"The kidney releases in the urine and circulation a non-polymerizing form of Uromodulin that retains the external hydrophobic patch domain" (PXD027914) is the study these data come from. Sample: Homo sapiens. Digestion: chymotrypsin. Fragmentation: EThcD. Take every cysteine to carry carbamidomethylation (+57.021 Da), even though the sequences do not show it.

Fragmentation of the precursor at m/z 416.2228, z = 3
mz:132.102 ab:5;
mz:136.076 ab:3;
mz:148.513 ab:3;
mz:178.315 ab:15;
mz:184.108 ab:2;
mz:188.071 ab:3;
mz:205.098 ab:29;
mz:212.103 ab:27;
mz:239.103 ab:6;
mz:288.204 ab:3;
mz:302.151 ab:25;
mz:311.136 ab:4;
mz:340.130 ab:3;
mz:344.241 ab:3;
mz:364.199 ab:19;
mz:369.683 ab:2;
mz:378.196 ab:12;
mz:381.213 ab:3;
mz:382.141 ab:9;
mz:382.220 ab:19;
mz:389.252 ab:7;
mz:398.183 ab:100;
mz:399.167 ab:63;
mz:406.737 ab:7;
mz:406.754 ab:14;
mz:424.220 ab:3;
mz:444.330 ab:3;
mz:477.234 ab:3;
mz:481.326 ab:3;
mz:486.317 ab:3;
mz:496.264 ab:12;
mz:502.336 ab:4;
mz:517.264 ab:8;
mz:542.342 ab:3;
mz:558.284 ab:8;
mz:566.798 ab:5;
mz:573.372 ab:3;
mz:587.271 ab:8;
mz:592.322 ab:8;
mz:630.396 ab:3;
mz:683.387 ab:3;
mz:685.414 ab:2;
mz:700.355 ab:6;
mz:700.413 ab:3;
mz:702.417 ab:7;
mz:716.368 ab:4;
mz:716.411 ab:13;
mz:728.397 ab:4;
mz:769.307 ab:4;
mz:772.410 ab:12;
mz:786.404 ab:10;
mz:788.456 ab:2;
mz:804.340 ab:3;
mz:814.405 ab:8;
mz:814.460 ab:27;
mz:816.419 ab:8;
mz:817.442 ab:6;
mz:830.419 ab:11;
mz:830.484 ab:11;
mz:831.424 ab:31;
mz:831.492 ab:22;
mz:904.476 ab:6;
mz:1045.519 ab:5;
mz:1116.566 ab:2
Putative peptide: KGKIEEDSEVL
Chance of being right: 0.90
Modified residues: none
Molecular formula: C53H91N13O21
Theoretical neutral mass: 1245.6452 Da
Precursor error: +1.1 ppm
Matched intensity: 9%
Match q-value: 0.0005
Organism: Homo sapiens
Neutral mass: 1245.647 Da
Labelled peaks: 132.102 [y1], 804.340 [z7], 1045.519 [z9], 558.284 [b10^2], 444.330 [c4], 573.372 [c5], 702.417 [c6], 817.442 [c7], 904.476 [c8], 517.264 [c9^2], 566.798 [c10^2]